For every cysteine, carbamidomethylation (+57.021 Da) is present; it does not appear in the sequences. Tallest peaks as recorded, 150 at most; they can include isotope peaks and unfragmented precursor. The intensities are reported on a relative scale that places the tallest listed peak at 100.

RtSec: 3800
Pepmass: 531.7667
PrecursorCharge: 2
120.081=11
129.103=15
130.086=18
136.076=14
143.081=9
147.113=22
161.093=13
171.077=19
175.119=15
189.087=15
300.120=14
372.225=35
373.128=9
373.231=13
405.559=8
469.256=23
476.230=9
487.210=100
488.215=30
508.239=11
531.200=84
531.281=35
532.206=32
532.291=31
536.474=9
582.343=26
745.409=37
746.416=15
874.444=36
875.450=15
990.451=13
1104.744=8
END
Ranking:
- STEYLFFR (confident)
Error: +0.6 ppm | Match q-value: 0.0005 | Protein match: DNA, SC102 (AO090102000117, Q2UB42) | Residues: 55-62 | Taxon: Aspergillus oryzae | Measured neutral mass: 1061.519 Da | Termini: one end was not made by the enzyme
Identified fragments: imm F at 120.081, imm Y at 136.076, a2 at 161.093, b2-H2O at 171.077, y1 at 175.119, b2 at 189.087, b3-H2O at 300.120, y3 at 469.256, y4 at 582.343, y5 at 745.409, y5 isotope at 746.416, y6 at 874.444, y6 isotope at 875.450

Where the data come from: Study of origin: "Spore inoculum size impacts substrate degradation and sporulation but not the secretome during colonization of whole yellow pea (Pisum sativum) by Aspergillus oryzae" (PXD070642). Species listed for the study: Lathyrus oleraceus and Aspergillus oryzae RIB40. Conditions of this sample: material: aqueous extract of colonized pea; time: 7 days; medium: whole yellow pea (solid-state fermentation). Digested with trypsin. Which instrument? Orbitrap Exploris 480.